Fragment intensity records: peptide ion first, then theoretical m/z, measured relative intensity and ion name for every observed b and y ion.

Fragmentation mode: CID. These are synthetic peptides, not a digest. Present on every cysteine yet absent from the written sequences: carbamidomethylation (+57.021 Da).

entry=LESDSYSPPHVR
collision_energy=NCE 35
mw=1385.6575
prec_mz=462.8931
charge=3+
m/z	Intensität	Zuordnung
175.119	4	y1
206.127	1	y3^2
243.134	26	b2
254.653	1	y4^2
274.187	2	y2
303.180	13	y5^2
330.166	3	b3
346.696	6	y6^2
411.246	2	y3
428.227	7	y7^2
445.193	20	b4
471.743	8	y8^2
508.299	8	y4
529.257	7	y9^2
532.225	2	b5
557.246	2	b10^2
572.773	100	y10^2
605.352	13	y5
606.780	8	b11^2
637.294	18	y11^2
692.384	6	y6
695.288	2	b6
782.320	3	b7
855.447	1	y7
942.479	1	y8
1057.506	1	y9
$$$$

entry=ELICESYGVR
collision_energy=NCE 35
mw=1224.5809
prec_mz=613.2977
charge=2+
m/z	Intensität	Zuordnung
175.119	6	y1
243.134	15	b2
274.187	9	y2
291.156	1	y5^2
331.209	31	y3
356.218	7	b3
435.692	47	y7^2
492.234	79	y8^2
494.272	23	y4
516.249	4	b4
548.776	2	y9^2
581.304	57	y5
645.291	4	b5
710.347	51	y6
732.323	3	b6
870.377	100	y7
895.387	4	b7
952.408	7	b8
983.461	26	y8
1051.476	11	b9
1096.546	1	y9
$$$$

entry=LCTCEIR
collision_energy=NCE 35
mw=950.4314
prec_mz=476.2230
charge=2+
m/z	Intensität	Zuordnung
175.119	4	y1
274.122	31	b2
288.203	15	y2
289.142	2	y4^2
339.666	1	y5^2
375.170	5	b3
417.246	5	y3
419.681	15	y6^2
535.200	1	b4
577.276	13	y4
664.243	8	b5
678.324	100	y5
777.327	4	b6
838.355	7	y6
$$$$

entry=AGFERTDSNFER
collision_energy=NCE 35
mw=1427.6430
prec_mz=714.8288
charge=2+
m/z	Intensität	Zuordnung
276.134	1	b3
304.162	2	y2
384.170	1	y6^2
389.180	1	b7^2
405.177	2	b4
432.696	1	b8^2
451.230	4	y3
489.717	1	b9^2
512.744	29	y8^2
561.278	7	b5
563.252	2	b10^2
565.273	4	y4
577.265	2	y9^2
650.799	2	y10^2
652.305	100	y5
662.326	5	b6
679.310	4	y11^2
767.332	11	y6
777.353	95	b7
864.385	3	b8
868.380	23	y7
978.428	11	b9
1024.481	1	y8
1125.496	9	b10
1153.523	1	y9
1254.539	27	b11
1300.592	1	y10
1357.613	1	y11
$$$$

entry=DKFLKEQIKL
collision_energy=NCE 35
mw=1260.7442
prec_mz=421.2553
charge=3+
m/z	Intensität	Zuordnung
132.102	22	y1
187.144	4	y3^2
196.102	2	b3^2
244.129	13	b2
251.173	1	y4^2
260.197	12	y2
315.695	11	y5^2
316.692	1	b5^2
373.281	23	y3
379.742	37	y6^2
381.213	9	b6^2
391.198	11	b3
436.284	17	y7^2
445.243	4	b7^2
501.340	42	y4
501.785	42	b8^2
504.282	12	b4
509.818	100	y8^2
565.832	32	b9^2
573.866	11	y9^2
630.382	26	y5
632.377	6	b5
758.477	9	y6
761.419	1	b6
871.561	1	y7
889.478	2	b7
1002.562	4	b8
1018.630	1	y8
$$$$

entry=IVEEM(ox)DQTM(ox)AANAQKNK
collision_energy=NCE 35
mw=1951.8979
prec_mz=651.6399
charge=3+
m/z	Intensität	Zuordnung
213.160	3	b2
259.158	1	y4^2
261.156	1	y2
294.677	1	y5^2
342.202	1	b3
351.698	1	y6^2
387.217	1	y7^2
389.251	1	y3
422.735	1	y8^2
471.245	1	b4
496.253	1	y9^2
517.309	1	y4
546.777	2	y10^2
588.346	1	y5
610.806	1	y11^2
618.280	1	b5
668.320	2	y12^2
702.389	1	y6
733.307	1	b6
741.837	6	y13^2
773.426	1	y7
806.359	15	y14^2
844.464	1	y8
870.880	100	y15^2
920.414	8	y16^2
962.414	1	b8
991.499	1	y9
1109.449	1	b9
1180.486	1	b10
1220.605	1	y11
1251.523	1	b11
1335.632	1	y12
1365.566	1	b12
1436.603	1	b13
$$$$

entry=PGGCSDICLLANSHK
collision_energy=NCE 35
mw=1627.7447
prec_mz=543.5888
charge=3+
m/z	Intensität	Zuordnung
155.081	1	b2
186.106	1	y3^2
212.103	1	b3
243.127	2	y4^2
278.646	3	y5^2
284.172	5	y2
335.188	12	y6^2
371.204	8	y3
372.134	7	b4
391.730	15	y7^2
459.166	7	b5
471.745	36	y8^2
485.247	30	y4
528.287	31	y9^2
556.284	100	y5
574.193	44	b6
585.800	4	y10^2
629.316	10	y11^2
669.368	89	y6
687.277	46	b7
709.332	10	y12^2
737.842	35	y13^2
741.827	31	b14^2
766.353	90	y14^2
782.452	63	y7
847.307	47	b8
942.483	23	y8
960.391	48	b9
1055.567	3	y9
1073.475	3	b10
1144.513	2	b11
1170.594	1	y10
1257.626	1	y11
1258.555	1	b12
1345.588	1	b13
$$$$

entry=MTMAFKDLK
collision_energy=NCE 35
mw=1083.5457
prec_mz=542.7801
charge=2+
m/z	Intensität	Zuordnung
233.095	4	b2
252.163	1	y4^2
260.197	52	y2
355.672	1	b6^2
361.216	1	y6^2
364.136	1	b3
375.224	2	y3
413.185	1	b7^2
426.736	8	y7^2
435.173	2	b4
469.727	1	b8^2
477.260	8	y8^2
503.319	3	y4
582.241	2	b5
650.387	9	y5
710.336	3	b6
721.424	11	y6
825.363	100	b7
852.465	16	y7
938.447	5	b8
953.512	5	y8
$$$$

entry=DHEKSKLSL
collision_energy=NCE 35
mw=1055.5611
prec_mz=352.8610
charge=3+
m/z	Intensität	Zuordnung
110.071	1	H immonium
127.050	1	b2^2
132.102	17	y1
219.134	6	y2
253.093	3	b2
255.619	5	b4^2
274.176	12	y5^2
299.135	8	b5^2
332.218	100	y3
363.182	2	b6^2
382.136	5	b3
402.745	7	y7^2
419.725	7	b7^2
460.313	4	y4
463.241	64	b8^2
471.274	25	y8^2
510.231	6	b4
547.345	10	y5
597.263	1	b5
675.440	1	y6
725.358	1	b6
838.442	1	b7
$$$$